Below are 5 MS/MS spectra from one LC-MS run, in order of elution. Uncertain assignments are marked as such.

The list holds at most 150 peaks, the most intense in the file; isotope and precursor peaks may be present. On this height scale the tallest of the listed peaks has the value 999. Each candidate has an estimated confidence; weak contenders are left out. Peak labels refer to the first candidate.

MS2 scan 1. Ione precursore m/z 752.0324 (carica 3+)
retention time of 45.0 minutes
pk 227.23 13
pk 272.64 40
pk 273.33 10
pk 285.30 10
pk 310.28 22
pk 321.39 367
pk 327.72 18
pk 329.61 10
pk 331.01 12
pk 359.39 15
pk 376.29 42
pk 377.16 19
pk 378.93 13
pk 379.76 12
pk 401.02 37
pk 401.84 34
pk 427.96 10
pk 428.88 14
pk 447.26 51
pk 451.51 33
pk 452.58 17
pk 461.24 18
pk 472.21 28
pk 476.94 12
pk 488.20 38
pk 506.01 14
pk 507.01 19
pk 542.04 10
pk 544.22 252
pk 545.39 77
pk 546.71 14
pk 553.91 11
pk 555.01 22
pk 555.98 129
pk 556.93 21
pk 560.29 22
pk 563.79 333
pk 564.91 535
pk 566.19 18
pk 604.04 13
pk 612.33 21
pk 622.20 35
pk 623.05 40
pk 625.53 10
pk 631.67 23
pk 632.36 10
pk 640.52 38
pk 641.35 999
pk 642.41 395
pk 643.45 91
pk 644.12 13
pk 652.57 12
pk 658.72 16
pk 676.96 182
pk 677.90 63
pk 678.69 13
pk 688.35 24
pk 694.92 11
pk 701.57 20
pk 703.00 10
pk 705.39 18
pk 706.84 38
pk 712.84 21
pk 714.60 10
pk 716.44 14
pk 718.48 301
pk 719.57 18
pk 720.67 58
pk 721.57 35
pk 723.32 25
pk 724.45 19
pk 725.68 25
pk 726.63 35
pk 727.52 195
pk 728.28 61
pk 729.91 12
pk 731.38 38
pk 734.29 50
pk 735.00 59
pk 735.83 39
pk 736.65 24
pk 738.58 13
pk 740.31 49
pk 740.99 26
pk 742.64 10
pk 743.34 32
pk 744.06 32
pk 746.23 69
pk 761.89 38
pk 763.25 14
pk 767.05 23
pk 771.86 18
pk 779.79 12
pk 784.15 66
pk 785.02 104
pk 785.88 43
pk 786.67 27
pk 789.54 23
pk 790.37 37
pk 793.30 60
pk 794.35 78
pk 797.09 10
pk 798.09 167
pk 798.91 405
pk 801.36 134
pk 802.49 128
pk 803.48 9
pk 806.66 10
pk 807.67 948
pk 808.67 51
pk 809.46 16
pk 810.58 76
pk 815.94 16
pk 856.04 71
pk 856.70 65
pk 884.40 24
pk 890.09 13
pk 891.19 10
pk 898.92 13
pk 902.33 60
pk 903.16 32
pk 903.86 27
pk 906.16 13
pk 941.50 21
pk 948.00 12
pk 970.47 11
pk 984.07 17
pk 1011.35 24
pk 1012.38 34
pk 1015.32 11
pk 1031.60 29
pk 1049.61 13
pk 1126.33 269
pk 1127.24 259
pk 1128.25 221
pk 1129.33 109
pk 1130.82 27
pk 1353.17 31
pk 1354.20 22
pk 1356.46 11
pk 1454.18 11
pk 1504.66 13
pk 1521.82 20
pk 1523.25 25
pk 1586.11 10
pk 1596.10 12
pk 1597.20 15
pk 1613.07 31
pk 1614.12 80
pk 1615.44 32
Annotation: 376.29 is y1 +K[TMT6plex] | 447.26 is y2 +A | 544.22 is y3 +P | 641.35 is y4 +P | 321.39 is y4++ | 801.36 is y5 +C[Carbamidomethyl] | 902.33 is y6 +T | 1031.60 is y7 +E | 564.91 is y8++ +P | 622.20 is y9++ +D | 723.32 is b4 | 1011.35 is b6 +C[Carbamidomethyl]Q | 1126.33 is b7 +D | 563.79 is b7++ | 612.33 is b8++ +P | 676.96 is b9++ +E | 727.52 is b10++ +T | 807.67 is b11++ +C[Carbamidomethyl] | 884.40 is y6-H2O | 555.98 is y8-H2O++ | 718.48 is b10-H2O++ | 798.09 is b11-H2O++ | 545.39 is y3 iso1 | 642.41 is y4 iso1 | 903.16 is y6 iso1
Putative IDs:
#1 [TMT6plex]-PHC[Carbamidomethyl]VC[Carbamidomethyl]QDPETC[Carbamidomethyl]PPAK[TMT6plex] (confidence 0.99)

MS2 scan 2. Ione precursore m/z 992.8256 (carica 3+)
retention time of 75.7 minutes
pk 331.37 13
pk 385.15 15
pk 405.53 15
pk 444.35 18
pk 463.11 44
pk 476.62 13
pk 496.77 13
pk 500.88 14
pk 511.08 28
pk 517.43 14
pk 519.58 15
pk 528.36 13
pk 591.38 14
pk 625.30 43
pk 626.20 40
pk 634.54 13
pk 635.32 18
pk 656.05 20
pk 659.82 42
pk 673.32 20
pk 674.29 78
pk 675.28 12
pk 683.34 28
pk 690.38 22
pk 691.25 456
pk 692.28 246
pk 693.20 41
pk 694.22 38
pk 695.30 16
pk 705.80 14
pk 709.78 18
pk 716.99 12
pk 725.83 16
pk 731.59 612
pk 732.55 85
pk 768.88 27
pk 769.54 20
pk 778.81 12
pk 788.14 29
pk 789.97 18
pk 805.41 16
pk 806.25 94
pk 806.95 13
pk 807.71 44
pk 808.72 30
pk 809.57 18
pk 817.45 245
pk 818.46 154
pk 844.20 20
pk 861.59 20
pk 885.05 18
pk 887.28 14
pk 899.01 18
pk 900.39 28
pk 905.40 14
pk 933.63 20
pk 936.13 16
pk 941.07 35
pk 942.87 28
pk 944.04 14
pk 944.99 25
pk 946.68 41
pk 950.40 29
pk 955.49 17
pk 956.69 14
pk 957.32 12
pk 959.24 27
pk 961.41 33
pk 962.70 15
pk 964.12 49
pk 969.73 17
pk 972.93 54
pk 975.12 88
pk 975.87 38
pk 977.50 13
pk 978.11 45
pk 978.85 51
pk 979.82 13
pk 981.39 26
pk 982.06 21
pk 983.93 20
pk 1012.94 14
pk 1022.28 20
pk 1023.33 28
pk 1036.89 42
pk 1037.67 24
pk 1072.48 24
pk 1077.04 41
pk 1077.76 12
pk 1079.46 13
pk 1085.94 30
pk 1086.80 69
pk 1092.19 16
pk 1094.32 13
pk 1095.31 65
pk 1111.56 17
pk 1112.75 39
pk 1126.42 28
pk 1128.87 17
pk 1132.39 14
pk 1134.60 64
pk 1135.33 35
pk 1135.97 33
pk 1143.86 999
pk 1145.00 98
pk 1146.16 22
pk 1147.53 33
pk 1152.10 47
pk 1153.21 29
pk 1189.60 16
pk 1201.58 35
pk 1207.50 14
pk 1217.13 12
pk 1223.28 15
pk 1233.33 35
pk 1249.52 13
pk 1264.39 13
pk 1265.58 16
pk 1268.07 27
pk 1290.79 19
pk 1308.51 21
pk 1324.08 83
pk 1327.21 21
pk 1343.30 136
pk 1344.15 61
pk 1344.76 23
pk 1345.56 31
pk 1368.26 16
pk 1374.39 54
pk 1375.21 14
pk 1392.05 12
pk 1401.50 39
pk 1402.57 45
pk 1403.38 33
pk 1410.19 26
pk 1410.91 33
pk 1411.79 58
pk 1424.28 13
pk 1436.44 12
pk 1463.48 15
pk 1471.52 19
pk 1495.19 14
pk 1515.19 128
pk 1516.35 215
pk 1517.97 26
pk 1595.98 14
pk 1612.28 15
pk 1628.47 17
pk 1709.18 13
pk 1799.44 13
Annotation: 463.11 is y2 +SK[TMT6plex] | 691.25 is y5 +GGN | 806.25 is y6 +N[Deamidated] | 1343.30 is y11 | 978.11 is y17++ | 1152.10 is y20++ +NYA | 1324.08 is y23++ +LTE | 1022.28 is b7 | 731.59 is b11++ | 817.45 is b13++ +GD | 1143.86 is b19++ | 692.28 is y5 iso1 | 1344.15 is y11 iso1
Putative IDs:
#1 [TMT6plex]-TLTENYAARPDGDYTSSVN[Deamidated]GGNSK[TMT6plex] (confidence 0.95)

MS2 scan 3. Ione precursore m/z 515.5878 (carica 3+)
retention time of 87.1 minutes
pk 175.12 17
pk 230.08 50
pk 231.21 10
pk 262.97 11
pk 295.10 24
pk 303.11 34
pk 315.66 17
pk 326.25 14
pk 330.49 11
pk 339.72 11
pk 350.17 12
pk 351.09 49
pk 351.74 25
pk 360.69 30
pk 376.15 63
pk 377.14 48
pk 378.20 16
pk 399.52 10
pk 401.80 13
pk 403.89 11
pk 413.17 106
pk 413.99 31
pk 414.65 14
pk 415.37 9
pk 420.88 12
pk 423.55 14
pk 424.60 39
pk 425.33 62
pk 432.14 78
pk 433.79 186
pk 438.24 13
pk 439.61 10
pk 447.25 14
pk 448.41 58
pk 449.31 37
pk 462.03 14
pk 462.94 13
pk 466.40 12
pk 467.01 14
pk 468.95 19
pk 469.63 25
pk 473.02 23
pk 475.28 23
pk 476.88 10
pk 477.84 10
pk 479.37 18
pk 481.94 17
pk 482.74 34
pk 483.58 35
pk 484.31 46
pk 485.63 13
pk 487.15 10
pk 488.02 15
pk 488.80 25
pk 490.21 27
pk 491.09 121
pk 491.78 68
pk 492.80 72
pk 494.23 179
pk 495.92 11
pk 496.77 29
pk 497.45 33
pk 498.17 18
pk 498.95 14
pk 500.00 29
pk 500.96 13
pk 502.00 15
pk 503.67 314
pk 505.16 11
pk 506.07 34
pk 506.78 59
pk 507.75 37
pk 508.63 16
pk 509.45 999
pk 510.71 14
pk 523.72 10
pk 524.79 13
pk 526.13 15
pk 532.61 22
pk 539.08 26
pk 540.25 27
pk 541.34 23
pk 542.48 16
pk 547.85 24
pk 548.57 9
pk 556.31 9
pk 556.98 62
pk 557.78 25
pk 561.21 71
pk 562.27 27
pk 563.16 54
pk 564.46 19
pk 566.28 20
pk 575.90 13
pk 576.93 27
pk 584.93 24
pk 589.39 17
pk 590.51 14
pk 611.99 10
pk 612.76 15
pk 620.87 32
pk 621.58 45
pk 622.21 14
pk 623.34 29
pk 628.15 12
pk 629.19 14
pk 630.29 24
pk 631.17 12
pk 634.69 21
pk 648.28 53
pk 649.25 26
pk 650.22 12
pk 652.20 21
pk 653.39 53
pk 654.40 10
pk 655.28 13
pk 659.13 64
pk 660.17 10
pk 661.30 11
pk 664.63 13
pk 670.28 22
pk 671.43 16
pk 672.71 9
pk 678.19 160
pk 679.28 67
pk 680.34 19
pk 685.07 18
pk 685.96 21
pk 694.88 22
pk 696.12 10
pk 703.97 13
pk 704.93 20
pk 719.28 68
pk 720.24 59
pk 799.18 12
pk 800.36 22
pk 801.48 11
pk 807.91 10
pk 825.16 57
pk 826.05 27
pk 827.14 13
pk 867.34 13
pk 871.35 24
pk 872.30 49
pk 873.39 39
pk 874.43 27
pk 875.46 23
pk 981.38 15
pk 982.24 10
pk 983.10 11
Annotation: 303.11 is y2 +QR | 432.14 is y3 +E | 563.16 is y4 +M | 678.19 is y5 +D | 825.16 is y6 +M[Oxidation] | 413.17 is y6++ | 561.21 is b3 +[TMT6plex]-FAL | 648.28 is b4 +S | 719.28 is b5 +A | 433.79 is b6++ +M[Oxidation] | 491.09 is b7++ +D | 630.29 is b4-H2O | 509.45 is parent-H2O+++ | 562.27 is b3 iso1 | 631.17 is b4-H2O iso1 | 649.25 is b4 iso1 | 679.28 is y5 iso1 | 826.05 is y6 iso1
Putative IDs:
#1 [TMT6plex]-FALSAM[Oxidation]DMEQR selected as M+1 (confidence 0.99)

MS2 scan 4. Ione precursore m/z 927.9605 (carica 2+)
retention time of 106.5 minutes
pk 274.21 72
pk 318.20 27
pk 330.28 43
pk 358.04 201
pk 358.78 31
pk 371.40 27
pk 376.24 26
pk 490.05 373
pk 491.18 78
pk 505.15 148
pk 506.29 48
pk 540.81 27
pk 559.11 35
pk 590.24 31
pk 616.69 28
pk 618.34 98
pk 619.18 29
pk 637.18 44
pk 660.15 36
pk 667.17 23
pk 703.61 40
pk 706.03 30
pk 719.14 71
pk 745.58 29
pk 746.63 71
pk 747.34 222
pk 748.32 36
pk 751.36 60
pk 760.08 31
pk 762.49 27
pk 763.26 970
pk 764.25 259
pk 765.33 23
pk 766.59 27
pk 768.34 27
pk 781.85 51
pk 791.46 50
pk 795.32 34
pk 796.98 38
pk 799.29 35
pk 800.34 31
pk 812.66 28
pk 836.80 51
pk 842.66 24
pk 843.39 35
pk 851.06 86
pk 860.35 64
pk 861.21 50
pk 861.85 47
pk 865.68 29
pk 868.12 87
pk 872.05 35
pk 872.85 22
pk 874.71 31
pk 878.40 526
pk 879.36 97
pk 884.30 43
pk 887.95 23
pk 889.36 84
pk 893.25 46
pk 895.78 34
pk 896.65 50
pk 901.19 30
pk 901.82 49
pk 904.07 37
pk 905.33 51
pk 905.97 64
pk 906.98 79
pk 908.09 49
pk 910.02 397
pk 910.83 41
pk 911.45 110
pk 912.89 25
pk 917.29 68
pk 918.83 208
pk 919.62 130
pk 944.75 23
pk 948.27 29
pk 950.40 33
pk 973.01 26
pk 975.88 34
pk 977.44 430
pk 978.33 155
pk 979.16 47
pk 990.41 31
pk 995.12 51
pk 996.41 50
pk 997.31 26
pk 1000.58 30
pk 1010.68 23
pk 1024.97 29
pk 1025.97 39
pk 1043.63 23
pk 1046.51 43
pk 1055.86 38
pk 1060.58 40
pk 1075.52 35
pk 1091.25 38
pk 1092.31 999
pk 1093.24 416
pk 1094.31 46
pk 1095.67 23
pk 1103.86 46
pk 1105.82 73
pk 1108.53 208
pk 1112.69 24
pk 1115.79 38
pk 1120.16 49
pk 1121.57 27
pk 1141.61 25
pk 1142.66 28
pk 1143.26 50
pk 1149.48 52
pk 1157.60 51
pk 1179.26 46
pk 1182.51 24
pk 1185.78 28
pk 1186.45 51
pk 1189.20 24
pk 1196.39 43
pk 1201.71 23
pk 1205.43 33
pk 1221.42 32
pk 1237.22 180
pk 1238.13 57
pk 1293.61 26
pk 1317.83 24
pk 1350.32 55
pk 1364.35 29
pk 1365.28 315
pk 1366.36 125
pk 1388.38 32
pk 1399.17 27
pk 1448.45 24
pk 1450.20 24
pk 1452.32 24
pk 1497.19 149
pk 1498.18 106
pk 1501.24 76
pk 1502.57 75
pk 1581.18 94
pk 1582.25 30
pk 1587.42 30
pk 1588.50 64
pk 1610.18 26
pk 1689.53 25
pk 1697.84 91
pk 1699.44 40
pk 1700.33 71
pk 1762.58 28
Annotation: 274.21 is y2 +VR | 490.05 is y4 +SE | 763.26 is y7 +GTD | 1108.53 is y10 +MVN[Deamidated] | 1237.22 is y11 +E | 358.04 is b1 +[TMT6plex]-Q | 505.15 is b2 +F | 618.34 is b3 +I | 747.34 is b4 +E | 1092.31 is b7 +MVN[Deamidated] | 1149.48 is b8 +G | 1365.28 is b10 +TD | 1075.52 is b7-NH3 | 590.24 is a3 | 878.40 is b5 or y8 | 977.44 is y9 or b6 | 918.83 is parent-H2O++ | 491.18 is y4 iso1 | 506.29 is b2 iso1 | 748.32 is b4 iso1 | 764.25 is y7 iso1 | 1093.24 is b7 iso1 | 1238.13 is y11 iso1 | 1366.36 is b10 iso1
Putative IDs:
#1 [TMT6plex]-QFIEMVN[Deamidated]GTDSEVR (confidence 0.98)

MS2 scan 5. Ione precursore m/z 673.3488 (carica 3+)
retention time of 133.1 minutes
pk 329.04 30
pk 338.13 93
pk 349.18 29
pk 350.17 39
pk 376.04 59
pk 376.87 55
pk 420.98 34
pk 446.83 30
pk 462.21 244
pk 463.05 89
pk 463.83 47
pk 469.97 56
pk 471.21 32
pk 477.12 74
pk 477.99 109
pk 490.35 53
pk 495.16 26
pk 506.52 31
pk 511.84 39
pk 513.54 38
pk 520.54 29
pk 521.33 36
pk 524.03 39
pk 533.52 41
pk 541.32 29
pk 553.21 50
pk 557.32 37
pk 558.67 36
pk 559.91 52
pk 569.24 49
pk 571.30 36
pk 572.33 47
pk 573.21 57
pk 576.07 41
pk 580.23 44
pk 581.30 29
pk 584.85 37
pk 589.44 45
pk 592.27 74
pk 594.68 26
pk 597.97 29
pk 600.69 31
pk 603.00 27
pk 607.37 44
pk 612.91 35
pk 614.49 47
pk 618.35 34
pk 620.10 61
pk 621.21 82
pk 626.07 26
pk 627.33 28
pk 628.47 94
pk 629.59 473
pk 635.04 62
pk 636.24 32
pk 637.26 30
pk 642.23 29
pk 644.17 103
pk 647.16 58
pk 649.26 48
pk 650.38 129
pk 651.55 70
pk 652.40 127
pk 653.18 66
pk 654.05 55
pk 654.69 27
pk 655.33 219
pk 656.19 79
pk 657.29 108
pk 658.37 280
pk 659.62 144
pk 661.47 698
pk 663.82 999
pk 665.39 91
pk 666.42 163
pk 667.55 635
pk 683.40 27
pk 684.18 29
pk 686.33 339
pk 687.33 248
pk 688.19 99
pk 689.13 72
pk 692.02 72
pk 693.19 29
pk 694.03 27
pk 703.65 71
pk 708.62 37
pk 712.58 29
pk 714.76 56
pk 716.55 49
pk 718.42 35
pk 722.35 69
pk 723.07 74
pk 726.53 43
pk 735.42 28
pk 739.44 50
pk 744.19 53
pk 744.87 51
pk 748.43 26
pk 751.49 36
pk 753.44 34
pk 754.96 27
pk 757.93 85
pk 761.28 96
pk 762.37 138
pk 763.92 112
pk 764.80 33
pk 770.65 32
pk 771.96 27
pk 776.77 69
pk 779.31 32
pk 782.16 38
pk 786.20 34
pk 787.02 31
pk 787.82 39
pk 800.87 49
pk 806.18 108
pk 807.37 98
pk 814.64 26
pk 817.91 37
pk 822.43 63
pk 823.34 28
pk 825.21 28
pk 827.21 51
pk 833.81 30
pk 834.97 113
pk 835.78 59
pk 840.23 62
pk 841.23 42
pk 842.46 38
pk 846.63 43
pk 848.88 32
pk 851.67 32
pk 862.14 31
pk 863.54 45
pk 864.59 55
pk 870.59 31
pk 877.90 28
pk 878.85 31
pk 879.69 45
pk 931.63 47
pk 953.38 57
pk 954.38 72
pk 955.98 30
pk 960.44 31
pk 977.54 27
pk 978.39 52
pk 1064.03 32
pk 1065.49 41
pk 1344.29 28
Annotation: nothing assigned
Putative IDs: not identified

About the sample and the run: Organisms in this study: Homo sapiens and Mus musculus. Urea lysis, reduction/alkylation, methanol-chloroform precipitation, LysC/trypsin digestion, TMT10-plex labelling, basic-pH reversed-phase fractionation (12 fractions), nanoLC C18 with SPS-MS3 on an Orbitrap Fusion. The sample: material: hippocampus; tmt channels: Ubqln2 knockout and wild type littermates mixed; method: TMT10-plex SPS-MS3, Orbitrap Fusion; fraction: 12. Proteins were proteolysed with trypsin. Peptide fragmentation: CID. Expect fragment mass errors of up to 0.5 m/z.